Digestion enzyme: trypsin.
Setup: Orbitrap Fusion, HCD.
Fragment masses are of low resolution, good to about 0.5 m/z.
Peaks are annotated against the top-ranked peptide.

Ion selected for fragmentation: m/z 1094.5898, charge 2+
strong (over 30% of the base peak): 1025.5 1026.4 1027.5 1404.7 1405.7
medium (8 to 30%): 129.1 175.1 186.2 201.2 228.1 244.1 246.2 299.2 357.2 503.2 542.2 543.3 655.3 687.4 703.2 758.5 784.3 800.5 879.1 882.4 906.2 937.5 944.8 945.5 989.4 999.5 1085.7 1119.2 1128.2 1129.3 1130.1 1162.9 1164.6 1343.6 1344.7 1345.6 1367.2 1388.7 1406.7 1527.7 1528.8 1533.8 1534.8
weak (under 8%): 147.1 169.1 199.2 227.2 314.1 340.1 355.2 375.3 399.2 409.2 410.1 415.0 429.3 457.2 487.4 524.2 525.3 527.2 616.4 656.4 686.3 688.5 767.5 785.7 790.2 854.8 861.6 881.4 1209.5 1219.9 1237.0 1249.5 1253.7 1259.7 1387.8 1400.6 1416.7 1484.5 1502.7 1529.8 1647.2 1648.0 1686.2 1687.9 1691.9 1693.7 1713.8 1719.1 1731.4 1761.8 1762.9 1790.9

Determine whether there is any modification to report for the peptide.
No modifications to list.

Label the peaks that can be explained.
169.1 -> b2-NH3 | 175.1 -> y1 | 186.2 -> b2 | 228.1 -> y2-H2O | 246.2 -> y2 | 299.2 -> b3 | 357.2 -> y3-H2O | 375.3 -> y3 | 399.2 -> a4 | 409.2 -> b4-H2O | 503.2 -> y4 | 524.2 -> b5-H2O | 525.3 -> b5-NH3 | 542.2 -> b5 | 616.4 -> y5 | 655.3 -> b6 | 687.4 -> y6 | 688.5 -> y6 iso1 | 703.2 -> y12++ | 758.5 -> y13-H2O++ | 784.3 -> b7 | 800.5 -> y7 | 881.4 -> b8 | 937.5 -> y8 | 1085.7 -> precursor-H2O++ | 1387.8 -> y12-NH3 | 1388.7 -> b12 | 1404.7 -> y12 | 1405.7 -> y12 iso1 | 1533.8 -> y13 | 1534.8 -> y13 iso1 | 1761.8 -> y15 | 1762.9 -> y15 iso1

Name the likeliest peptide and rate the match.
GQIQDIEPEQIHLAIKEAR - confident

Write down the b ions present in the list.
b2, b3, b5, b6, b7, b8 and b12.

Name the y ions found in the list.
y1, y2, y3, y4, y5, y6, y7, y8, y12, y13 and y15.

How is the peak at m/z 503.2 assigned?
Peak at m/z 503.2, assigned y4: the last 4 residues (KEAR), charge 1+.